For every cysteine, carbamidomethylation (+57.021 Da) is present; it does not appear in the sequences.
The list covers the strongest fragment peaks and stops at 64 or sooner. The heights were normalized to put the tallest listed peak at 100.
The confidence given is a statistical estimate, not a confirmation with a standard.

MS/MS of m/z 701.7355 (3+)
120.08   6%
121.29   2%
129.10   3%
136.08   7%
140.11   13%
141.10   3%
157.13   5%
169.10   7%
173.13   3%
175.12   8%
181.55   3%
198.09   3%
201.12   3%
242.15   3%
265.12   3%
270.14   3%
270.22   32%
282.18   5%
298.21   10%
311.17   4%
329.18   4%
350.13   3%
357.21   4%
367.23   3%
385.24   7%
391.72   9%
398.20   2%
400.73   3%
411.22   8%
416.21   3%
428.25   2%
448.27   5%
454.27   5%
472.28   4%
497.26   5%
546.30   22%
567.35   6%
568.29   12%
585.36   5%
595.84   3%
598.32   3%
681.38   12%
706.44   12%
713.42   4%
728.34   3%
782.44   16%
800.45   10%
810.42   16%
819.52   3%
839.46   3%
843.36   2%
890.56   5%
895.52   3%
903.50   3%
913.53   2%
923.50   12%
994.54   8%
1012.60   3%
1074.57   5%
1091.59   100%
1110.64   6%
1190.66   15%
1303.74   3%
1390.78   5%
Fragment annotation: y1 +R 175.12; y4 +NAH 497.26; y5 +A 568.29; y6 +I 681.38; y7 +E 810.42; y8 +L 923.50; y9 +A 994.54; y10 +P 1091.59; y10^2+ 546.30; y11 +V 1190.66; y11^2+ 595.84; y12 +I 1303.74; y13 +S 1390.78; y17^2+ 903.50; b2 +[+56.0262]-KI 298.21; b3 +S 385.24; b4 +S 472.28; b5 +I 585.36; b6 +Q 713.42; b6^2+ 357.21; b7 +S 800.45; b7^2+ 400.73; b8 +I 913.53; b9 +V 1012.60; y10-NH3 1074.57; b3-H2O 367.23; b4-H2O 454.27; b5-H2O 567.35; b7-H2O 782.44; b7-H2O^2+ 391.72; b8-H2O 895.52; b8-H2O^2+ 448.27; a1 157.13; a2 270.22; PA-CO internal 141.10; PA internal 169.10; IS-CO internal 173.13; IS internal 201.12; IQ internal 242.15; PAL internal 282.18; SIQ-H2O internal 311.17; SIQ internal 329.18; PALE internal 411.22; SSIQ internal 416.21; QSIV internal 428.25
Match: [+56.0262]-KISSIQSIVPALEIANAHR, probability 45% or K[+56.0262]ISSIQSIVPALEIANAHR, probability 40%
Too few site-determining ions to place the modification firmly.
Protein match: 60 kDa heat shock protein, mitochondrial (HSPD1, P10809)
Residues: 250-268
Measured neutral mass: 2102.185 Da

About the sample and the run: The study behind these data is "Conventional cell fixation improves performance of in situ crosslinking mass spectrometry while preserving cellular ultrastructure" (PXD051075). Species listed for the study: Escherichia coli and Homo sapiens. Experimental condition: strain: A549; material: cells; treatment: no fixation; dose: 1 mM labeling reagent; time: 30 min labeling; medium: Ham's F-12K with 10% FBS. Cleaved with trypsin. For these measurements the instrument was Orbitrap Eclipse and fragmentation was done by HCD.